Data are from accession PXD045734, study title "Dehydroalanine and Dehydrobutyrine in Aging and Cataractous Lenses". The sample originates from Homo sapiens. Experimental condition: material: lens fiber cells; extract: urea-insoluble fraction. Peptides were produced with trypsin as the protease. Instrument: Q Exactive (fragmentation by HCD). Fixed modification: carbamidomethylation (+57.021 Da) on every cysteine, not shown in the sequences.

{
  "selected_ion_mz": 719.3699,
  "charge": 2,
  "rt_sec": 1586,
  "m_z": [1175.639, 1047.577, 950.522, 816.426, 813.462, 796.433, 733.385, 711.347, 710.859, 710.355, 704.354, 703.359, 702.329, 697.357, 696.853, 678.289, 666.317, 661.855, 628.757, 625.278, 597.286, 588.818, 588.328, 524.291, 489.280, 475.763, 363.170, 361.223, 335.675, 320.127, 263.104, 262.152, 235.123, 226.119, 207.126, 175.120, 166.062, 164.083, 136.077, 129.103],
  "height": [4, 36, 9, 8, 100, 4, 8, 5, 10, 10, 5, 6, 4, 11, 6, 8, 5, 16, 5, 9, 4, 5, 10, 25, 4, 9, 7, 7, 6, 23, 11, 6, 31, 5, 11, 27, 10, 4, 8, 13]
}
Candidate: DFGAPHPQVQSVR
How sure: 99%
Other contenders: none
Mods: none
Calculated mass: 1436.7161 Da
Mass error: +6.4 ppm
Share of listed intensity explained: 61%
Source protein: Beta-crystallin B2 (CRYBB2, P43320)
Measured neutral mass: 1436.725 Da
Residues whose order the peaks leave open: P7-V9, S11-V12
Fragment ions: 175.12 y1; 226.12 int. PQ; 263.10 b2; 320.13 b3; 361.22 y3; 475.76 y8(2+); 489.28 y4; 524.29 y9(2+); 597.29 a6; 625.28 b6; 661.86 y12(2+); 710.86 parent-NH3(2+); 796.43 y7-NH3; 813.46 y7; 950.52 y8; 1047.58 y9; 1175.64 y11